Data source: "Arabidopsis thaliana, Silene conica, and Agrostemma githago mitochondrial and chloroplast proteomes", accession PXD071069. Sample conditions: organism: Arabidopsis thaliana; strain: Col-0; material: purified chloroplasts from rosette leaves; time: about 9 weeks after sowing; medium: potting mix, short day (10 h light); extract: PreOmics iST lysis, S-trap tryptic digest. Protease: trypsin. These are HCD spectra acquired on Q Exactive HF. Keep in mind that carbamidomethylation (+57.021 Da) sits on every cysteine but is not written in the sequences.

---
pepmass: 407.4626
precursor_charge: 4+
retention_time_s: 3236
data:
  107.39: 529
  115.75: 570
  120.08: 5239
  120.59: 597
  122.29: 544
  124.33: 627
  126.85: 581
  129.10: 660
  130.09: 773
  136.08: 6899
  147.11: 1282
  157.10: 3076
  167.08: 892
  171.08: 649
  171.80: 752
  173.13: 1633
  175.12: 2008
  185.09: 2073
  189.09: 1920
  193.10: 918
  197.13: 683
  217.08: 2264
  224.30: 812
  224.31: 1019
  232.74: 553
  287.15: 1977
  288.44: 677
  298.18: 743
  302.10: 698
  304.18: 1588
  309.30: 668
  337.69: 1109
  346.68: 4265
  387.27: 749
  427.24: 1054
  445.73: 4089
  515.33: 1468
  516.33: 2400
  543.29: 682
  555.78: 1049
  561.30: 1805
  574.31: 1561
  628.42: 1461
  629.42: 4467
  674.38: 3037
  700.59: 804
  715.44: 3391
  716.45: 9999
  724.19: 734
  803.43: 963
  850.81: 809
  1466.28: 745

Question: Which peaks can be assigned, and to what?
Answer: y1 at 147.11; y4 at 561.30; y5 at 674.38; y5++ at 337.69; y6 at 803.43; y7++ at 445.73; y9++ at 555.78; b2 at 304.18; b5 at 574.31; y1-H2O at 129.10; y1-NH3 at 130.09; y4-H2O at 543.29; b2-NH3 at 287.15; RVNG internal at 427.24; imm(F) at 120.08; imm(Y) at 136.08

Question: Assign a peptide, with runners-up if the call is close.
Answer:
* FRVNGYSEIEREK | near certain, 99%

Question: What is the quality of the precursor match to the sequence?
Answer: +3.1 ppm, based on a calculated m/z of 407.4613.

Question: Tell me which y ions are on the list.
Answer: y1, y4, y5, y6, y7 and y9.

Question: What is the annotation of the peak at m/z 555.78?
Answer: At m/z 555.78: y9++, corresponding to the last 9 residues (GYSEIEREK), charge 2+.